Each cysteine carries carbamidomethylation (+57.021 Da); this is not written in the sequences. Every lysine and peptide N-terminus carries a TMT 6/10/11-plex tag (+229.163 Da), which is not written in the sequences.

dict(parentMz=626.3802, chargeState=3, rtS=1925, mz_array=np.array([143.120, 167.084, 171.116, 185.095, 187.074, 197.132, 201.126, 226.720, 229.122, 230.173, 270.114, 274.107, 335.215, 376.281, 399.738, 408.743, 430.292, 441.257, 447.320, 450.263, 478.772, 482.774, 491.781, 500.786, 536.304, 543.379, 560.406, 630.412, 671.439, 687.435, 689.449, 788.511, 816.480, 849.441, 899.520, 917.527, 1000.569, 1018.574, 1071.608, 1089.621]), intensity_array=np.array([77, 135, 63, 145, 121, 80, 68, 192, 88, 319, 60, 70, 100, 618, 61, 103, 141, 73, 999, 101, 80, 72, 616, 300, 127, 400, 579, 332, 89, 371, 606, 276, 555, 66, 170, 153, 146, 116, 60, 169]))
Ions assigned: y1 376.281, y2 447.320, y3 560.406, y4 689.449, b2 430.292, b3 543.379, b4 630.412, b5 687.435, b6 816.480, b7 917.527, b8 1018.574, b9 1089.621, y4-H2O 671.439, b7-H2O 899.520, b8-H2O 1000.569, b9-H2O 1071.608, int(AV-CO) 143.120, int(AV) 171.116, int(GE) 187.074, int(LS) 201.126, int(VE) 229.122, int(SGE) 274.107, cleaved tag 230.173
Interpretation: SLLSGETTAVEIAK (prob. 99%)
Modified residues: only the fixed ones
Elemental formula: C77[13C]8H147N17[15N]2O27
Theoretical neutral mass: 1876.0923 Da
Error: +14.1 ppm
Explained intensity: 71%
Bond coverage: 12 of 13
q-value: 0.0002
Protein: Glutamyl-tRNA(Gln) amidotransferase subunit A, chloroplastic/mitochondrial (GATA, Q9LI77)
Organism: Arabidopsis thaliana
Observed mass: 1876.119 Da

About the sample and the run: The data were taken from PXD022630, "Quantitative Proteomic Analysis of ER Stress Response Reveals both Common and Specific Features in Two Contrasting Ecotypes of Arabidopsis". Material from Arabidopsis thaliana was analysed. Sample conditions: material: whole seedlings. The digestion used trypsin. The mass spectrometer used was Q Exactive, with HCD as the fragmentation method.